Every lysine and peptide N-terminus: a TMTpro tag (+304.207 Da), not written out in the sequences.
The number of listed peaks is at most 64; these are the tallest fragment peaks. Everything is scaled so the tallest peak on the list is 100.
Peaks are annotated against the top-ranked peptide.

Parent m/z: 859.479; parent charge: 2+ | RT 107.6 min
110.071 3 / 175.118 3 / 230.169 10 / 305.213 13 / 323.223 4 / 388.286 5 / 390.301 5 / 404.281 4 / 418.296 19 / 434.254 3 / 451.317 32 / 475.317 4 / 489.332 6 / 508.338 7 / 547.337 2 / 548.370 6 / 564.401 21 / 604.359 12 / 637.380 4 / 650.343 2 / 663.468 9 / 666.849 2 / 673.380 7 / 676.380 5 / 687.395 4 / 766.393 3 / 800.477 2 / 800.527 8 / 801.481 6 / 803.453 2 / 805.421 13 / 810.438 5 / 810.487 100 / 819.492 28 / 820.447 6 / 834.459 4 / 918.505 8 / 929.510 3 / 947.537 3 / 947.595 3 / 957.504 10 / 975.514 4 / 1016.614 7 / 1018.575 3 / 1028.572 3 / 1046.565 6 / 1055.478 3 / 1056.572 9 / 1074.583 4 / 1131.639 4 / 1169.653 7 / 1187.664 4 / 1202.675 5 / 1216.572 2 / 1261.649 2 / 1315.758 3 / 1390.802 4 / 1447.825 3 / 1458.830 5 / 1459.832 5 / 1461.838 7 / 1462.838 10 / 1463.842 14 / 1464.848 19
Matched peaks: 110.071 Imm-H; 305.213 cleaved tag; 390.301 a1; 418.296 b1; 451.317 y1; 489.332 b2; 564.401 y2; 604.359 b3; 663.468 y3; 673.380 b4-H3PO4; 800.527 y4; 810.487 precursor-H3PO4 2+; 820.447 b5-H3PO4; 947.595 y5; 957.504 b6-H3PO4; 1016.614 y6-H3PO4; 1055.478 b6; 1056.572 b7-H3PO4; 1131.639 y7-H3PO4; 1169.653 b8-H3PO4; 1202.675 y8-H3PO4
Sequence: IADS(ph)FHVIK [99%]
PTMs: phosphorylation on S4
Elemental formula: C64[13C]14H127N14[15N]4O22P
Theoretical neutral mass: 1716.9461 Da
Backbone bonds with an ion: 8 of 8
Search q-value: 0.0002
Precursor neutral mass: 1716.943 Da

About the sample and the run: TMT-labelled peptides enriched for phosphopeptides (pS/pT/pY), fractionated, analysed by LC-MS with a 180 min gradient. Conditions of this sample: fraction: 5. Protease for the digest: trypsin. Spectra were acquired by HCD fragmentation.